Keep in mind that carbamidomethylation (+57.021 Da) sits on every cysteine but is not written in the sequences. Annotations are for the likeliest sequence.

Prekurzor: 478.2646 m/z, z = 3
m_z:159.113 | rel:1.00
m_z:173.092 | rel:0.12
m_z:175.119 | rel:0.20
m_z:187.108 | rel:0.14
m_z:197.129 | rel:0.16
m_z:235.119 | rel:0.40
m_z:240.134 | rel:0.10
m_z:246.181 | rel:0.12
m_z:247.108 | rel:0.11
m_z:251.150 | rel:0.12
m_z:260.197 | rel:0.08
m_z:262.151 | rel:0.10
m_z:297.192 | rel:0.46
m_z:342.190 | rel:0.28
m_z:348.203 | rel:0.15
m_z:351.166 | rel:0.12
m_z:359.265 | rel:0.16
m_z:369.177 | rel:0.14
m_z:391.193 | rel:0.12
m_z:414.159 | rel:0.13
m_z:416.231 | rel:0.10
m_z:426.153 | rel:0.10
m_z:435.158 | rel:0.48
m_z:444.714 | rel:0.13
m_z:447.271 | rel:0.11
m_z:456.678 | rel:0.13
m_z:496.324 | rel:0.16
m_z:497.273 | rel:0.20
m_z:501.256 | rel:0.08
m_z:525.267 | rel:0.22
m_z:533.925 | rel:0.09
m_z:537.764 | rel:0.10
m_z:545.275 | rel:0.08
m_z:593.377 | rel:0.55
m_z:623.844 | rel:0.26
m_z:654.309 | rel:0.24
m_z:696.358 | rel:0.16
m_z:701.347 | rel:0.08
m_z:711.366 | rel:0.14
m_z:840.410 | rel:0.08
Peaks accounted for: 159.113: a2 | 187.108: b2 | 235.119: int. PH | 246.181: y2 | 251.150: int. HL | 297.192: y5++ | 348.203: int. PHL | 359.265: y3 | 416.231: y11+++ | 447.271: int. PHLV | 496.324: y4 | 537.764: b10++ | 593.377: y5 | 623.844: y11++ | 711.366: b7 | 840.410: b8
Possible sequences:
1. SVKEN(-17.03)GLEPHLVK | fair

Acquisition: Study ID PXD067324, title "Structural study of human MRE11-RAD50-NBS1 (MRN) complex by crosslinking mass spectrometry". Sample species: Homo sapiens. Experimental condition: material: purified recombinant MRN complex with ATM and DNA; strain: Expi293F (expression host); treatment: BS3 crosslinking with 80 bp dsDNA, ATP and ATM; extract: in-gel trypsin digest. Digestion: trypsin. The spectra were recorded on Orbitrap Exploris 480. Fragments with a clear isotope pattern were recalculated as singly charged ions.